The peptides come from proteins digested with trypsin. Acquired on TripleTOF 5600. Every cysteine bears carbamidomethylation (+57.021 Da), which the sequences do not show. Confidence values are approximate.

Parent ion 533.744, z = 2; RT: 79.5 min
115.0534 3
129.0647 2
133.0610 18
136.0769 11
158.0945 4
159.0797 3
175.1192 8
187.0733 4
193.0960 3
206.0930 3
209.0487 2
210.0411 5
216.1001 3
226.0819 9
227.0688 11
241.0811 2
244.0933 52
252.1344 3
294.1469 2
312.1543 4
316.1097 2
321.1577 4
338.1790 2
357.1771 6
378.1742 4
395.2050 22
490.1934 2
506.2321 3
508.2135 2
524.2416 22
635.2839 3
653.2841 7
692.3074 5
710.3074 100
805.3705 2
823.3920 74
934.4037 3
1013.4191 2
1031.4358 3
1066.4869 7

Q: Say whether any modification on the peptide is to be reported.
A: No modification to report.

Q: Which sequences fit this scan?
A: DQLGEEGYR
Confidence in the match: 0.99

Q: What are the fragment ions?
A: 136.0769 = imm Y, 158.0945 = y1-NH3+, 175.1192 = y1+, 216.1001 = a2+, 226.0819 = b2-H2O+, 227.0688 = b2-NH3+, 244.0933 = b2+, 321.1577 = y2-NH3+, 338.1790 = y2+, 357.1771 = b3+, 378.1742 = y3-NH3+, 395.2050 = y3+, 506.2321 = y4-H2O+, 524.2416 = y4+, 635.2839 = y5-H2O+, 653.2841 = y5+, 692.3074 = y6-H2O+, 710.3074 = y6+, 805.3705 = y7-H2O+, 823.3920 = y7+

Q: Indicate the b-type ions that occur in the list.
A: b2 and b3.

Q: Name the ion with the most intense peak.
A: At m/z 710.3074 the ion is y6+, which denotes the last 6 residues (GEEGYR), charge 1+.